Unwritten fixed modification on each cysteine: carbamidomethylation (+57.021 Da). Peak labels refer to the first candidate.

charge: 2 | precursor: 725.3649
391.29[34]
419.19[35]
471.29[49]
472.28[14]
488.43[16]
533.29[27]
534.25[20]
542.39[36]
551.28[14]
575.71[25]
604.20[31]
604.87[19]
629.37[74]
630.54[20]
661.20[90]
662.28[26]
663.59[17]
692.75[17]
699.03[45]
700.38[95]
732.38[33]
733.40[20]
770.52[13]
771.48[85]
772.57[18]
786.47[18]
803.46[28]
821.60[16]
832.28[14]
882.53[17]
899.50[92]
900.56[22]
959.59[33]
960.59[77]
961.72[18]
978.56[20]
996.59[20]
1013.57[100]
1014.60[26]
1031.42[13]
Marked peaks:
419.19,b4-18
471.29,y4
472.28,y4 M+1
533.29,b5-18
542.39,y5
551.28,b5
604.20,y12(2+)
629.37,y6
630.54,y6 M+1
661.20,y13(2+) or b6-18
700.38,y7
732.38,b7-18
771.48,y8
772.57,y8 M+1
803.46,b8-18
899.50,y9
900.56,y9 M+1
1013.57,y10
1014.60,y10 M+1
Potential peptides: {"ELGHNQAASASAQR(+10.01)": "secure, 99%"}
Modified residues: a heavy SILAC label on R14
Formula: C51[13C]6H94N18[15N]4O22
Calculated mass: 1448.6996 Da
Precursor mass error: +10.8 ppm
Share of listed intensity explained: 64%
Cleavages seen: 8 of 13
Protein match: Nuclear mitotic apparatus protein 1 (Numa1, E9Q7G0)
Species: Mus musculus
Order taken from the database: E1-L2, G3-H4, S11-R14

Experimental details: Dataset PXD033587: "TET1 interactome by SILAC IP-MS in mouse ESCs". Organism: Mus musculus. The study asks whether TET1 has catalytic activity-independent functions at bivalent genes in mouse embryonic stem cells by mapping its protein interactome. FLAG-tagged TET1 immunoprecipitates were compared with empty-vector immunoprecipitates by SILAC, in two label-swapped biological replicates. Sample details: material: embryonic stem cells; silac mix: empty vector IP (light) vs Tet1 FLAG IP (heavy). Peptides were generated by digestion with trypsin. Precursors were fragmented using CID; instrument: LTQ Orbitrap Velos. The fragment scans are low resolution (about ±0.5 m/z).